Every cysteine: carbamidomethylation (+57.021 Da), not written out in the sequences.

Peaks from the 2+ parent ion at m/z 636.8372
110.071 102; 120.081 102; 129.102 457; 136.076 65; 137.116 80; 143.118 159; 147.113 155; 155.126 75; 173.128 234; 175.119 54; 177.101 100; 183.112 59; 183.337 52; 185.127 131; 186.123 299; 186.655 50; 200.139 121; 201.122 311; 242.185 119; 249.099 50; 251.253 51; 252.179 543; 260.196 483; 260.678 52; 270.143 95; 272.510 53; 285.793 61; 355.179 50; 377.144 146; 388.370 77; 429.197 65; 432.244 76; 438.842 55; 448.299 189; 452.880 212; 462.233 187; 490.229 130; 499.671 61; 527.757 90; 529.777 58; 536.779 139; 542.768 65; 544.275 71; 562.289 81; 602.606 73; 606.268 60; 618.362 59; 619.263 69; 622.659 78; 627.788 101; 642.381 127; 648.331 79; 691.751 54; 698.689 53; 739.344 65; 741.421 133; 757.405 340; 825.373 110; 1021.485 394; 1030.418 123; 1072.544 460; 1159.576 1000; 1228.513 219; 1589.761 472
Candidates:
  ISSDLDGHPVPK[Label:13C(6)15N(2)]: 99%
Modified residues: a heavy SILAC label on K12
Monoisotopic mass: 1271.6601 Da
Mass error: -0.2 ppm
Share of listed intensity explained: 43%
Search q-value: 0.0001
Order not fixed by the main ion series: S3-L5, G7-H8, P9-V10
What each peak is: 110.071 -> Imm-H; 137.116 -> y1-H2O; 155.126 -> y1; 173.128 -> a2; 183.112 -> b2-H2O; 201.122 -> b2; 252.179 -> y2; 270.143 -> b3-H2O; 448.299 -> y4; 536.779 -> y10^2+; 642.381 -> y6; 757.405 -> y7; 825.373 -> b8; 1021.485 -> b10; 1072.544 -> y10; 1159.576 -> y11

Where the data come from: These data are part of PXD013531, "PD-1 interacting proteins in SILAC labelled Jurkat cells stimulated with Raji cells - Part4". The sample analysed here came from Homo sapiens. The study identifies proteins that interact with PD-1 in Jurkat T cells expressing Twin-Strep-tagged PD-1 after contact with SILAC heavy-labelled Raji B cells, expressing or lacking PD-L1, that present the superantigen SEE. Cells were analysed before stimulation and after 2 min of stimulation, in three independent replicates. Recorded for this sample: strain: Jurkat T cells with heavy-labelled Raji B cells; material: PD-1-OST affinity-purified complexes from cell lysate; extract: Strep-Tactin affinity purification. Cleavage enzyme: trypsin. Measured on Orbitrap Fusion Lumos. Fragment peaks have been charge-reduced to 1+ wherever their charge could be determined.